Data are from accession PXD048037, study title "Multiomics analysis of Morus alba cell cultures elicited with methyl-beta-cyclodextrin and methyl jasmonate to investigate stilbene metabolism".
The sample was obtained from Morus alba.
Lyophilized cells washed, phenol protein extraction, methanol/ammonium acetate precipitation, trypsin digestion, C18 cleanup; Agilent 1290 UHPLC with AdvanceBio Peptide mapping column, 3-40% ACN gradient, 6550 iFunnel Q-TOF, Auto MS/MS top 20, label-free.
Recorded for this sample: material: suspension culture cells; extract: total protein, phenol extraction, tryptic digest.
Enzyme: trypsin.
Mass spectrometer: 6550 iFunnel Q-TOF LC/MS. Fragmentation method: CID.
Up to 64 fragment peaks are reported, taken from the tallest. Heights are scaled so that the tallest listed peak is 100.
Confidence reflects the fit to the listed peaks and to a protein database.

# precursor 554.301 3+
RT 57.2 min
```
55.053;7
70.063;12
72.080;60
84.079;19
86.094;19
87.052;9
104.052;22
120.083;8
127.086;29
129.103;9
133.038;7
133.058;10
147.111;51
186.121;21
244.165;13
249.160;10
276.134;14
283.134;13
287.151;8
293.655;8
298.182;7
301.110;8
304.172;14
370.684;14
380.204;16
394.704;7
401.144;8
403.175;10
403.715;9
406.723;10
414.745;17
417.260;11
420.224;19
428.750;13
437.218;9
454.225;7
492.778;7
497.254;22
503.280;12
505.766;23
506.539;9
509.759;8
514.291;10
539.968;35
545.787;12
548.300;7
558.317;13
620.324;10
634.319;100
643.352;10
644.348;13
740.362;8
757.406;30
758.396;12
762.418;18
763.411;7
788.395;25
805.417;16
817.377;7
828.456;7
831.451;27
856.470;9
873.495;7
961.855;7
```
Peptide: FRLPENVK(+43.01)MDQIK (prob. 90%)
Chemical formula: C73H121N21O21S | Matched intensity: 56% | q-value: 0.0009 | Measured neutral mass: 1659.881 Da | Stretches of unproven order: F1-R2, P4-E5, D10-I12
Fragment assignments:
y1 +K: 147.11
y4 +DQI: 503.28
y5 +M: 634.32
y6 +K(+43.01): 805.42
y8 2+ +NV: 509.76
b2 +FR: 304.17
b3 +L: 417.26
b5 +PE: 643.35
b6 +N: 757.41
b7 +V: 856.47
b8 2+ +K(+43.01): 514.29
y1-H2O: 129.10
y3-NH3 2+: 186.12
y6-NH3: 788.40
y6-NH3 2+: 394.70
b2-NH3: 287.15
b6-NH3: 740.36
b6-NH3 2+: 370.68
b7-NH3 2+: 420.22
b8-NH3 2+: 505.77
p-H2O 3+: 548.30
LPEN internal: 454.23
imm(P): 70.06
imm(V): 72.08
imm(K-NH3): 84.08
imm(L/I): 86.09
imm(M): 104.05
imm(F): 120.08